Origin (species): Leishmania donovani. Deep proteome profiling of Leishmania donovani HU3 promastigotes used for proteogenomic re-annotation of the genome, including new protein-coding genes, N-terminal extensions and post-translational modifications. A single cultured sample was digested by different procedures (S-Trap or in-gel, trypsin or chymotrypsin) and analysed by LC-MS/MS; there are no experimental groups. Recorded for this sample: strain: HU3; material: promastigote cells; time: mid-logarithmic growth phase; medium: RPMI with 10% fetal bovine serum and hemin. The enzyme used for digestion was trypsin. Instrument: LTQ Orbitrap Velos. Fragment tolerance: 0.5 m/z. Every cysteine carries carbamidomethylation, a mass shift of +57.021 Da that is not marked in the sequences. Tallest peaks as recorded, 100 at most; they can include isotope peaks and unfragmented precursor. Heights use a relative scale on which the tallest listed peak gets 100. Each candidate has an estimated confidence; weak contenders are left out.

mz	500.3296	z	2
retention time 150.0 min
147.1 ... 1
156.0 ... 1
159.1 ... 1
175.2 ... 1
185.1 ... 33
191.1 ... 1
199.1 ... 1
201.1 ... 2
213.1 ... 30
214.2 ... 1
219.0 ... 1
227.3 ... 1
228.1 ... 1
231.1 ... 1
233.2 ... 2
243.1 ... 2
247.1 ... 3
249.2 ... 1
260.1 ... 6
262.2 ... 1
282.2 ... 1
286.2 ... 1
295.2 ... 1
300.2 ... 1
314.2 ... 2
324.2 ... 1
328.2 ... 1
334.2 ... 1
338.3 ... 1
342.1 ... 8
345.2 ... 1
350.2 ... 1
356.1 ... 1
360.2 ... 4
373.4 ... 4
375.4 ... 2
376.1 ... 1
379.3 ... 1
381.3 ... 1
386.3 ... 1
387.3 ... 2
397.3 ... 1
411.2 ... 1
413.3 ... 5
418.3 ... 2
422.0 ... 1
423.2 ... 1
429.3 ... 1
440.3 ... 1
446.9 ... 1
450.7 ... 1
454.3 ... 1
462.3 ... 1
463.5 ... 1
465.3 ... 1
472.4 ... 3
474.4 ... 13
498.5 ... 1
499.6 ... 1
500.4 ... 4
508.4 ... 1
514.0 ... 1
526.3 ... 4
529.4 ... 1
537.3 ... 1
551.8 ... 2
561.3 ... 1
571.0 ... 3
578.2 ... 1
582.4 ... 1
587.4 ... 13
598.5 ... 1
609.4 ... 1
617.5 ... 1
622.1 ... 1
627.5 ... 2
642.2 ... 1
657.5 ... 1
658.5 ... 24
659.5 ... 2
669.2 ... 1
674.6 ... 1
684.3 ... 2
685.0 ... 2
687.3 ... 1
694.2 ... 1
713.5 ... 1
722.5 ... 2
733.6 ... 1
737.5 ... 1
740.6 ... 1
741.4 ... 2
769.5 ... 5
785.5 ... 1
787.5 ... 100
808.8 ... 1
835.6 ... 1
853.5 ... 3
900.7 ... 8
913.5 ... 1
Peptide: VLEALTLLK
Est. probability: 99%
Modified residues: none; Calculated monoisotopic mass: 998.6376 Da; Error: +7.1 ppm; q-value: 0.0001; Measured neutral mass: 998.645 Da
Annotated peaks: y2 (260.1), y3 (373.4), y4 (474.4), y5 (587.4), y6 (658.5), y7 (787.5), y8 (900.7), b2 (213.1), b3 (342.1), b4 (413.3), b5 (526.3), b8 (853.5), y7-H2O (769.5), a2 (185.1), a3 (314.2), y6 M+1 (659.5)